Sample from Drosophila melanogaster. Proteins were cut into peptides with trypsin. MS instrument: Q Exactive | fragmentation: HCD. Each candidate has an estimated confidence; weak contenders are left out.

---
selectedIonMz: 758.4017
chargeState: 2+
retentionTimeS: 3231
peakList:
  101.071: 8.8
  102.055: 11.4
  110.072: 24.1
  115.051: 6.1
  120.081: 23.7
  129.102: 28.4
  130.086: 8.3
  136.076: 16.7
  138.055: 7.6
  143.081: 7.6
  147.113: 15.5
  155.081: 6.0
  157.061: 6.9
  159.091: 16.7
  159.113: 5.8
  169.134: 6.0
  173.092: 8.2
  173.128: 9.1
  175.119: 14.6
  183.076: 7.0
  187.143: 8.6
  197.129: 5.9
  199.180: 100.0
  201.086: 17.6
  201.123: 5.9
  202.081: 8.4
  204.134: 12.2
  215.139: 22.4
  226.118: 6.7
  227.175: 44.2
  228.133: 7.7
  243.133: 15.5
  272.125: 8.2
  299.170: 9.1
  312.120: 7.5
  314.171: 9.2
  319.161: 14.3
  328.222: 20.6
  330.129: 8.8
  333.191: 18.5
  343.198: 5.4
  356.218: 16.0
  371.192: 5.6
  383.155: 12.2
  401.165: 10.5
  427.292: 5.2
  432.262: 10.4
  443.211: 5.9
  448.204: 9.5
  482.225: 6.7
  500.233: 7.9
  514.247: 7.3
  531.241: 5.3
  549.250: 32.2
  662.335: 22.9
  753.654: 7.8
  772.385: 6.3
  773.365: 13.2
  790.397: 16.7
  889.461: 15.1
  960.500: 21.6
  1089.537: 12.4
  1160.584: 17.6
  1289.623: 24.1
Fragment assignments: imm Q at 101.071, imm E at 102.055, y1-H2O at 129.102, y1-NH3 at 130.086, y1 at 147.113, int EA-CO at 173.092, int EA-H2O at 183.076, int IT-CO at 187.143, int IT-H2O at 197.129, a2 at 199.180, int EA at 201.086, y2 at 204.134, int IT at 215.139, b2 at 227.175, int VQ at 228.133, int IE at 243.133, int AEA at 272.125, int AVQ at 299.170, int EAE-H2O at 312.120, int IEA at 314.171, y3 at 319.161, a3 at 328.222, int EAE at 330.129, int QIT at 343.198, b3 at 356.218, int AEAV at 371.192, int EAEA at 401.165, int IEAE at 443.211, y4 at 448.204, y5-H2O at 531.241, y5 at 549.250, y6 at 662.335, y7-H2O at 772.385, y7-NH3 at 773.365, y7 at 790.397, y8 at 889.461, y9 at 960.500, y10 at 1089.537, y11 at 1160.584, y12 at 1289.623
Rank 1: IIEAEAVQITEDGK
Confidence: very high, 99%
PTMs: none
Error: +4.0 ppm
Intensity explained: 72%
Bonds covered: 12 of 13
Taxon: Drosophila melanogaster
Observed mass: 1514.789 Da